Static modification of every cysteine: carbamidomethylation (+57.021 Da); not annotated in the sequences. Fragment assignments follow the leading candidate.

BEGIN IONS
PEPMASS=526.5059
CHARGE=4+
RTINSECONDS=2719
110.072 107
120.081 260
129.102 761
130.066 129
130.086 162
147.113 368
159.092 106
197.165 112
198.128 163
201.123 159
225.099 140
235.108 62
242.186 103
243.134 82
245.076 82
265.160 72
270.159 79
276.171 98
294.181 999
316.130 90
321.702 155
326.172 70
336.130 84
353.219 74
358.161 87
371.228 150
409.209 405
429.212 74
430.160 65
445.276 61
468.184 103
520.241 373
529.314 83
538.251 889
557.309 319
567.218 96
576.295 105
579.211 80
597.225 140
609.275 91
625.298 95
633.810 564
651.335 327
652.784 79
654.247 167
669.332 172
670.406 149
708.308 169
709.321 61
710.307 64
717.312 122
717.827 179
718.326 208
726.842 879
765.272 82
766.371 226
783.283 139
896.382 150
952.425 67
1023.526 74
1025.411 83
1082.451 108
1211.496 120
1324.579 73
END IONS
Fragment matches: y1 at 147.11, y2 at 294.18, y3 at 409.21, y4 at 538.25, y5 at 651.34, y5(2+) at 326.17, y8 at 952.43, y10(2+) at 609.28, y12(2+) at 717.31, b2 at 242.19, b3 at 371.23, b4 at 557.31, b8 at 1023.53, b9(2+) at 576.30, b10(2+) at 633.81, b11(2+) at 669.33, b12(2+) at 726.84, y1-H2O at 129.10, y1-NH3 at 130.09, y2-H2O at 276.17, y4-H2O at 520.24, y12-H2O(2+) at 708.31, b3-H2O at 353.22, b10-NH3(2+) at 625.30, b12-NH3(2+) at 718.33, a4 at 529.31, int(SH) at 225.10, int(IE) at 243.13, int(ED) at 245.08, int(EW) at 316.13, int(DIE) at 358.16, int(IEW) at 429.21, int(QDAD) at 430.16, int(SHQD) at 468.18, imm H at 110.07, imm F at 120.08, imm W at 159.09
Candidate: KIEWLESHQDADIEDFK
Estimated probability: 0.99
Molecular formula: C94H139N23O32; Monoisotopic mass: 2101.9956 Da; Error: -0.5 ppm; Explained intensity: 74%; Cleavages seen: 14 of 16; From protein: Endoplasmic reticulum chaperone BiP (HSPA5, P11021); Species: Homo sapiens; Neutral mass: 2101.994 Da

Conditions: The sample was taken from Homo sapiens. Fragmented by HCD.